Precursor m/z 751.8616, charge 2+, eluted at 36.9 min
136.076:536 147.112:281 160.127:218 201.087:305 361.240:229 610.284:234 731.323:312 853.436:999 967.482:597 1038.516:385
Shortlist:
1. EAYTANPEHETLK 0.99
Modified residues: none
Chemical formula: C65H99N17O24
Calculated mass: 1501.7049 Da
Precursor error: +2.5 ppm
Explained intensity: 81%
Cleavages seen: 6 of 12
Protein match: L-lysine 2,3-aminomutase (BATR1942_08565, A0ABM5LXL8)
Location: 428-440
Organism: Bacillus atrophaeus
Observed mass: 1501.709 Da
Assigned peaks: 147.112 = y1 +K, 361.240 = y3 +TL, 853.436 = y7, 967.482 = y8 +N, 1038.516 = y9 +A, 201.087 = b2 +EA, 136.076 = immonium Y

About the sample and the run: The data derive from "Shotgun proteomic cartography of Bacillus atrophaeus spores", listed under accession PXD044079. The sample originates from Bacillus atrophaeus ATCC 9372. The proteins had been digested by trypsin. Source instrument: Q Exactive HF.